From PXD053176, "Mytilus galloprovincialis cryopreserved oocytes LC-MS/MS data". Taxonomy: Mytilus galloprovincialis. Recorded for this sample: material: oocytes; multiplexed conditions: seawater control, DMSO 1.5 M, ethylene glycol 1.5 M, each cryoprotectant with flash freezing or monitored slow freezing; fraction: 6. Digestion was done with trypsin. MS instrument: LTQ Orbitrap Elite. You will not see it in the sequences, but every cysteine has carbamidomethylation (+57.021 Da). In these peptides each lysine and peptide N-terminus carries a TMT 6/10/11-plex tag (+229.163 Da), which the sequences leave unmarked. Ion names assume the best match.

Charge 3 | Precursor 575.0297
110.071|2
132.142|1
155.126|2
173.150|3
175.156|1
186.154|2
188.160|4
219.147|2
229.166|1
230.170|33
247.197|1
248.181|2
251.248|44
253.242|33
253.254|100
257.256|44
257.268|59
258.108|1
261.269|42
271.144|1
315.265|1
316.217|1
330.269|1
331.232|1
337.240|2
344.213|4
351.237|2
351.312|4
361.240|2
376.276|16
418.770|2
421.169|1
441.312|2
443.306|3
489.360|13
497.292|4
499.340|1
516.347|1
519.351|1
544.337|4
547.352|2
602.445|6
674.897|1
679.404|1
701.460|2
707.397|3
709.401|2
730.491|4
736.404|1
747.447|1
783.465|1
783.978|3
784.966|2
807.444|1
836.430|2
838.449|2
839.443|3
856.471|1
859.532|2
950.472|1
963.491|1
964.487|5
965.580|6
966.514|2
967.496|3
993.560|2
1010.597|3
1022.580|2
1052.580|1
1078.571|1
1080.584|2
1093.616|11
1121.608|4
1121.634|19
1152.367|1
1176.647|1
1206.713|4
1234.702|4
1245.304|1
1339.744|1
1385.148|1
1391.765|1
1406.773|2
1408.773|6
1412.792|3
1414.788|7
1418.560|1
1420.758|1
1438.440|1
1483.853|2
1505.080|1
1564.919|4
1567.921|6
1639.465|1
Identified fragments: whole tag = 230.170; b5 = 1121.634; y1 = 376.276; y2 = 489.360; a4 = 965.580; y3 = 602.445; y4 = 730.491; a6 = 1206.713; b1 = 344.213; b6 = 1234.702; b4^2 = 497.292; b4 = 993.560; b2 = 701.460; b2^2 = 351.237; y5 = 859.532; a1 = 316.217
Shortlist:
  NKYEQIIK: 0.90
Chemical formula: C71[13C]12H138N15[15N]3O20; Calculated mass: 1722.0648 Da; Precursor error: +1.4 ppm; From protein: Myosin heavy chain (MGAL_10B062845, A0A8B6EPW8); Taxon: Mytilus galloprovincialis; Precursor neutral mass: 1722.067 Da